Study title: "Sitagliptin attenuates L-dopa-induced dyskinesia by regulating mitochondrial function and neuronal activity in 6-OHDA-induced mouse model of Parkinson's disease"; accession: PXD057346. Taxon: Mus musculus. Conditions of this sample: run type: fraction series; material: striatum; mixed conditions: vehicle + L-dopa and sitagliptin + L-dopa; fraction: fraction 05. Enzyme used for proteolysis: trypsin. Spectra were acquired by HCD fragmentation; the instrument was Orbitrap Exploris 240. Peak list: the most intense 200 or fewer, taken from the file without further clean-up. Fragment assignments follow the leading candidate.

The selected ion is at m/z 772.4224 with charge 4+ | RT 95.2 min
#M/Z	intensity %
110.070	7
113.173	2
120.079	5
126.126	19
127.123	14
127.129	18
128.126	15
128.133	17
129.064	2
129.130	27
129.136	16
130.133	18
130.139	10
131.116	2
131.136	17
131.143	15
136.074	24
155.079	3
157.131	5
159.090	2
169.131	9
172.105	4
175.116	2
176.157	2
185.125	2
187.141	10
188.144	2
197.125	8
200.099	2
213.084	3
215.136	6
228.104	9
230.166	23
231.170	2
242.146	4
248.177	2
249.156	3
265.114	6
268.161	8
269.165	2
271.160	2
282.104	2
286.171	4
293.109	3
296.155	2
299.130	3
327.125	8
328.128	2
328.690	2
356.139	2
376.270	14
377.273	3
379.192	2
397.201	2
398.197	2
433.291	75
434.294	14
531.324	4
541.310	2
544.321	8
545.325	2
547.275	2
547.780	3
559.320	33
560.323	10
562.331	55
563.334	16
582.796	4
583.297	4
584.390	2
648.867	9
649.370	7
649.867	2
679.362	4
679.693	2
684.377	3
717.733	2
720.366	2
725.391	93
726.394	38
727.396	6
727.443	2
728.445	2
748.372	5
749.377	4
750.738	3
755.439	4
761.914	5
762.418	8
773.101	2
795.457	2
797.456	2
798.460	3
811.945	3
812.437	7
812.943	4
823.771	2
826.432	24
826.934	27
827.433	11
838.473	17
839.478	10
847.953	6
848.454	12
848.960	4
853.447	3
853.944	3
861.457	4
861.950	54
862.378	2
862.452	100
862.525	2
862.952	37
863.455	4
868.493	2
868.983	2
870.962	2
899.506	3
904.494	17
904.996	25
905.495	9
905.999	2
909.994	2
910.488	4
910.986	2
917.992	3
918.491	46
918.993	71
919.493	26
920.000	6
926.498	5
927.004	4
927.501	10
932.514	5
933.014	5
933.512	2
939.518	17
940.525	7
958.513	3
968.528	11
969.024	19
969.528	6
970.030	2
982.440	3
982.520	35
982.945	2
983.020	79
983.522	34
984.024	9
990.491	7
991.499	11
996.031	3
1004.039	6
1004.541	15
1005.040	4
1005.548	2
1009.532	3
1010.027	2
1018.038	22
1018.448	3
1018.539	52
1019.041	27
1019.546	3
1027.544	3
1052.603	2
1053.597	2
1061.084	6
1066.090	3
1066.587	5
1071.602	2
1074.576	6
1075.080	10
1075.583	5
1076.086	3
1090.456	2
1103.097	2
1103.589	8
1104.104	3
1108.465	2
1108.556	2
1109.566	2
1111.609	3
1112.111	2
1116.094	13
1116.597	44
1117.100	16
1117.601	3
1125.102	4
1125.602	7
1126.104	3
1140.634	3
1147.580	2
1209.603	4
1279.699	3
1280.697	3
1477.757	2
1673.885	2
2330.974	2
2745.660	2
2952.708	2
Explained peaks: 376.270 = y1 +K(+229.16), 433.291 = y2 +G, 562.331 = y3 +E, 725.391 = y4 +Y, 838.473 = y5 +I, 939.518 = y6 +T, 1052.603 = y7 +L, 1116.094 = y18^2+, 559.320 = b2 +(+229.16)-TK(+100.02), 328.690 = b3^2+ +P, 755.439 = b4 +V, 1027.544 = b7 +TGN, 1140.634 = b8 +L, 648.867 = b9^2+ +R, 761.914 = b11^2+ +PE, 826.432 = b12^2+ +E, 861.950 = b13^2+ +A, 918.491 = b14^2+ +L, 982.520 = b15^2+ +Q, 1018.038 = b16^2+ +A, 1074.576 = b17^2+ +L, 1125.102 = b18^2+ +T, 544.321 = y3-18, 541.310 = b2-18, 271.160 = b2-18^2+, 1009.532 = b7-18, 1279.699 = b9-17, 1116.597 = b18-17^2+, 531.324 = a2, 727.443 = a4, 157.131 = AL-28 internal, 169.131 = PV-28 internal, 172.105 = QA-28 internal, 185.125 = AL internal, 187.141 = LT-28 internal, 197.125 = PV internal, 200.099 = QA internal, 215.136 = LT internal, 242.146 = LQ internal, 265.114 = YE-28 internal, 268.161 = ALT-18 internal, 286.171 = ALT internal, 293.109 = YE internal, 356.139 = PEE internal, 136.074 = immonium Y, 230.166 = cleaved tag, 126.126 = reporter, 127.123 = reporter, 127.129 = reporter, 128.126 = reporter, 128.133 = reporter, 129.130 = reporter, 129.136 = reporter, 130.133 = reporter, 130.139 = reporter, 131.136 = reporter, 131.143 = reporter, 188.144 = LT-28 internal isotope, 231.170 = cleaved tag isotope, 269.165 = ALT-18 internal isotope, 377.273 = y1 isotope, 434.294 = y2 isotope, 545.325 = y3-18 isotope, 560.323 = b2 isotope, 563.334 = y3 isotope, 649.370 = b9^2+ isotope, 649.867 = b9^2+ 2nd isotope, 726.394 = y4 isotope, 727.396 = y4 2nd isotope, 762.418 = b11^2+ isotope, 826.934 = b12^2+ isotope, 827.433 = b12^2+ 2nd isotope, 839.478 = y5 isotope, 862.452 = b13^2+ isotope, 862.952 = b13^2+ 2nd isotope, 863.455 = b13^2+ 3rd isotope, 918.993 = b14^2+ isotope, 919.493 = b14^2+ 2nd isotope, 920.000 = b14^2+ 3rd isotope, 940.525 = y6 isotope, 983.020 = b15^2+ isotope, 983.522 = b15^2+ 2nd isotope, 984.024 = b15^2+ 3rd isotope, 1018.539 = b16^2+ isotope, 1019.041 = b16^2+ 2nd isotope, 1019.546 = b16^2+ 3rd isotope, 1075.080 = b17^2+ isotope, 1075.583 = b17^2+ 2nd isotope, 1076.086 = b17^2+ 3rd isotope, 1117.100 = b18-17^2+ isotope, 1117.601 = b18-17^2+ 2nd isotope, 1125.602 = b18^2+ isotope, 1126.104 = b18^2+ 2nd isotope, 1280.697 = b9-17 isotope
ID: (+229.16)-TK(+100.02)PVTGNLRPEEALQALTIYEGK(+229.16) [0.85]
Modifications: a TMT 6/10/11-plex tag on the N-terminus, succinylation on K2 and a TMT 6/10/11-plex tag on K23 | Theoretical neutral mass: 3085.7065 Da | Mass error: -14.9 ppm | Protein match: Cytoplasmic dynein 1 heavy chain 1 (Dync1h1, Q9JHU4) | Residues: 1262-1284 | Organism: Mus musculus | Measured neutral mass: 3085.660 Da